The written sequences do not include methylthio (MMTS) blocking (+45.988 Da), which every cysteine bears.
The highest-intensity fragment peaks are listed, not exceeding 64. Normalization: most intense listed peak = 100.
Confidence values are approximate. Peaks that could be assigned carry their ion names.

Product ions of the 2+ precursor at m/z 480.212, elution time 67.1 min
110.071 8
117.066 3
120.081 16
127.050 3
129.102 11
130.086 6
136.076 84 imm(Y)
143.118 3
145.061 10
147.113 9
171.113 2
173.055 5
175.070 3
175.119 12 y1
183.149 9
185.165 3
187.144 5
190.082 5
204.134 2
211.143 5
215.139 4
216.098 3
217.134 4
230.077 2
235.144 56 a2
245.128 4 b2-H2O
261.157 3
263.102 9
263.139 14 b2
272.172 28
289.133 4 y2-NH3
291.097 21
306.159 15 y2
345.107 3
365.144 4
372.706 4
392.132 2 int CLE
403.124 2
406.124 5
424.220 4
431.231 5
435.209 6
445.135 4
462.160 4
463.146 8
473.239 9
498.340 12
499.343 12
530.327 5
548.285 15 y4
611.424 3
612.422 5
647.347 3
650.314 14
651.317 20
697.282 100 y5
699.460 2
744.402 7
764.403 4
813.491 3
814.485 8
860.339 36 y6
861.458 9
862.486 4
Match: VYCLEMR
How sure: firm
Modified residues: only the fixed ones | Theoretical neutral mass: 958.4075 Da | Intensity explained: 49% | Bond coverage: 5 of 6 | Protein: Mitofusin-2 (Mfn2, Q8R500) | Position in protein: 388-394 | Taxon: Rattus norvegicus | Measured neutral mass: 958.409 Da

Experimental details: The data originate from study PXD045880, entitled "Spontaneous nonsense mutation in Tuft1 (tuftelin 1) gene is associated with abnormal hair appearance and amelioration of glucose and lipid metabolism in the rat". The origin of the sample is Rattus norvegicus. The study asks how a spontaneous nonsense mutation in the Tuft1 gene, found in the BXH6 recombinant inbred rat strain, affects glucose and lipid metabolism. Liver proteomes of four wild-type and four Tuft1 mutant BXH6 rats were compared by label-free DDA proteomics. Sample details: strain: BXH6 recombinant inbred; material: liver; genotype: wild type. Proteins were subjected to digestion with trypsin. MS/MS on Orbitrap Exploris 480, fragmentation by HCD.